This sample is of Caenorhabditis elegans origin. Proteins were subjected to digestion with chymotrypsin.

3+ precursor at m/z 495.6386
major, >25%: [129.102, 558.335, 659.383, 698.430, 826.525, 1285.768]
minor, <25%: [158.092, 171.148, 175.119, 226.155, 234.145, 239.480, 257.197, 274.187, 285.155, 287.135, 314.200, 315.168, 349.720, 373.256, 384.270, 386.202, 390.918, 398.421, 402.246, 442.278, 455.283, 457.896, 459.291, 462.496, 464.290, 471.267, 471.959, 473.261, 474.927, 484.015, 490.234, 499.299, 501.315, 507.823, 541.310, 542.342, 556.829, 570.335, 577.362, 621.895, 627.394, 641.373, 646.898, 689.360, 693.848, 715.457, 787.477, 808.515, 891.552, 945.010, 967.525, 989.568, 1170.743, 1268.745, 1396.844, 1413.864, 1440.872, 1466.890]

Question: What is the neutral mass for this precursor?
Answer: (m/z − 1.00728) × 3 = 1483.894 Da.

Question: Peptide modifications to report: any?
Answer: Modifications to report: none.

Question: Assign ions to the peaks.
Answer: 175.119 -> y1, 274.187 -> y2, 373.256 -> y3, 501.315 -> y4, 558.335 -> y5, 659.383 -> y6, 787.477 -> y7, 507.823 -> y9(2+), 1170.743 -> y10, 390.918 -> y10(3+), 1285.768 -> y11, 1413.864 -> y12, 471.959 -> y12(3+), 315.168 -> b3, 471.267 -> b4, 570.335 -> b5, 698.430 -> b6, 349.720 -> b6(2+), 826.525 -> b7, 464.290 -> b8(2+), 556.829 -> b10(2+), 158.092 -> y1-NH3, 541.310 -> y5-NH3, 641.373 -> y6-H2O, 577.362 -> y10-NH3(2+), 1268.745 -> y11-NH3, 1396.844 -> y12-NH3, 808.515 -> b7-H2O, 455.283 -> b8-H2O(2+), 646.898 -> b12-H2O(2+), 542.342 -> a5, 257.197 -> int(KK), 285.155 -> int(GQV), 287.135 -> int(TGQ), 384.270 -> int(RVK), 386.202 -> int(TGQV), 499.299 -> int(KDRV)

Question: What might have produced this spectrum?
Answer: AKDRVKKTGQVVR (near certain, 99%)